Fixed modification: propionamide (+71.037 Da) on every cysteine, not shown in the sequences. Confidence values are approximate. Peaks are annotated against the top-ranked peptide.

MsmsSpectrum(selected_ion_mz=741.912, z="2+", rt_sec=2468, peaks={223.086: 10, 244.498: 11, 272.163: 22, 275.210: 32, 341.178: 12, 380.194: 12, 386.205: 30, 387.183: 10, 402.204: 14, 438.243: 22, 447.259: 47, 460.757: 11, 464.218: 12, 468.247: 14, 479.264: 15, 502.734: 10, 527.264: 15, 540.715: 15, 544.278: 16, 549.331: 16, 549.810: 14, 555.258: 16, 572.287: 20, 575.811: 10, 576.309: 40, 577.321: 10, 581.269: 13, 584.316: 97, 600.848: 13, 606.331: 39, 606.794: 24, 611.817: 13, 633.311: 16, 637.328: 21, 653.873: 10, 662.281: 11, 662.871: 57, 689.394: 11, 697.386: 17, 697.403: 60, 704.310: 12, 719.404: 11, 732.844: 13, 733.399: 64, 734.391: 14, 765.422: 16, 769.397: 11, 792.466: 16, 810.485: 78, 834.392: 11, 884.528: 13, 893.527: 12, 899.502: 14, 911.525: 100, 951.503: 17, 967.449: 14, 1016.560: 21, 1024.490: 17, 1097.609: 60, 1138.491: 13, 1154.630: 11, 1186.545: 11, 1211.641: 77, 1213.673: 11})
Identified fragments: y2 +KK = 275.210; y4 +GD = 447.259; y5 +H = 584.316; y6 +I = 697.403; y7 +L = 810.485; y8 +T = 911.525; y9 +W = 1097.609; y10 +N = 1211.641; y10^2 = 606.331; y11^2 +I = 662.871; b3 +SAI = 272.163; b4 +N = 386.205; b5 +W = 572.287; b8 +TLI = 899.502; y7-H2O = 792.466; y8-H2O = 893.527; y11-H2O^2 = 653.873; y12-H2O^2 = 689.394; b5-NH3 = 555.258; b7-NH3 = 769.397; precursor-NH3^2 = 733.399
Assignment: SAINWTLIHGDKK - 99%
PTMs: none
Chemical formula: C67H107N19O19
Theoretical neutral mass: 1481.7991 Da
Explained intensity: 58%
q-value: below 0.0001
From protein: Cytosolic 10-formyltetrahydrofolate dehydrogenase (ALDH1L1, O75891)
Location: 117-129
Measured neutral mass: 1481.809 Da
Cleavage: one end was not made by the enzyme
Residues whose order the peaks leave open: S1-A2, G10-D11

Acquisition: Derived from Homo sapiens. Enzymatic digestion was performed using trypsin. Mass spectrometer used: timsTOF Pro.